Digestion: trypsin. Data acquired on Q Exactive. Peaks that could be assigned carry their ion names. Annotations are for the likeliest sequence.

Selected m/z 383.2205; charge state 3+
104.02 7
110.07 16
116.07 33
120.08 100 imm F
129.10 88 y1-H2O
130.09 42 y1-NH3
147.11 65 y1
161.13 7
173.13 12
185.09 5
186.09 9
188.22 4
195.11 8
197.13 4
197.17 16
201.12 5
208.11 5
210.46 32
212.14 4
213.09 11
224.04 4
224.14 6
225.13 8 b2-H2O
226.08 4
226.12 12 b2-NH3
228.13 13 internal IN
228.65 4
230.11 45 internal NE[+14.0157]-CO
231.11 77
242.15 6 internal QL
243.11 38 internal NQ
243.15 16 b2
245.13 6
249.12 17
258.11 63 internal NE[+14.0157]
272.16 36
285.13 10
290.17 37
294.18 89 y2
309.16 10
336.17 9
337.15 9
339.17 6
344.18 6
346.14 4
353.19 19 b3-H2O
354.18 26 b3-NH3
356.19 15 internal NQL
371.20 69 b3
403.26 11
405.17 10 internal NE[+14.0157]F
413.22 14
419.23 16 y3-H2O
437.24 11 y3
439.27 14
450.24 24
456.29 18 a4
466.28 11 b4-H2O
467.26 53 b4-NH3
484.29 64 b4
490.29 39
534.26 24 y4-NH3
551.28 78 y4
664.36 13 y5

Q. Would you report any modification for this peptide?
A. Yes (methylation on E7).

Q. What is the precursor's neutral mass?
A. 1146.640 Da [(m/z − 1.00728) × 3].

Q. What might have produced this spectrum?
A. KNQLINE[+14.0157]FK
Match probability: 0.90

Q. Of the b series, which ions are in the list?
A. b2, b3 and b4.

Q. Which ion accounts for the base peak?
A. The ion at m/z 120.08 is imm F, corresponding to the immonium ion of phenylalanine.